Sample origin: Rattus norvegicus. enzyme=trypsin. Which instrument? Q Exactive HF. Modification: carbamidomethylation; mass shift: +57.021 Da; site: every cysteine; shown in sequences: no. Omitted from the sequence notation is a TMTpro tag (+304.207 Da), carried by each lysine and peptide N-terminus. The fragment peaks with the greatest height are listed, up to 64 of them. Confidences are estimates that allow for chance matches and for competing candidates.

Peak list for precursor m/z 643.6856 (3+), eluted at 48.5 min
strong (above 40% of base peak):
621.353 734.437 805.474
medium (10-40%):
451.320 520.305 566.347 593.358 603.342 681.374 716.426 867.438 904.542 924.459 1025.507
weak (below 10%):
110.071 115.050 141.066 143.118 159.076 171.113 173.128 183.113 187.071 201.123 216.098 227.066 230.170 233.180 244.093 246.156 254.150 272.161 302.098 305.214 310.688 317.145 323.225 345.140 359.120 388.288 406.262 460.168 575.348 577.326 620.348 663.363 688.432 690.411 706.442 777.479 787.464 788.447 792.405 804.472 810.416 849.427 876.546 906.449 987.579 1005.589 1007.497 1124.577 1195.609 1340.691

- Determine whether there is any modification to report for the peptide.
  No, none.

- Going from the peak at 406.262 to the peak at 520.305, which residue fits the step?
  Difference 114.043, in line with asparagine (N) (residue mass 114.043).

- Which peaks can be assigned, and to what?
  y1 451.320, y2 566.347, y3 681.374, y4 810.416, y5 867.438, y6 924.459, y7 1025.507, y8 1124.577, y9 1195.609, b1 406.262, b2 520.305, b3 621.353, b4 734.437, b5 805.474, b6 904.542, b7 1005.589, y3-H2O 663.363, y4-H2O 792.405, y5-H2O 849.427, y6-H2O 906.449, y7-H2O 1007.497, b3-H2O 603.342, b4-H2O 716.426, b5-H2O 787.464, b5-NH3 788.447, b7-H2O 987.579, a3 593.358, a4 706.442, a5 777.479, a6 876.546, internal-GG 115.050, internal-TG-H2O 141.066, internal-AV-CO 143.118, internal-TG 159.076, internal-AV 171.113, internal-VT-CO 173.128, internal-VT-H2O 183.113, internal-GE 187.071, internal-VT 201.123, internal-NT 216.098, internal-GGE 244.093, internal-AVT-H2O 254.150, internal-AVT 272.161, internal-GED 302.098, internal-TGGE 345.140, internal-GGED 359.120, whole tag 305.214

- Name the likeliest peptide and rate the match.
  TNTLAVTGGEDDK [confident, 99%]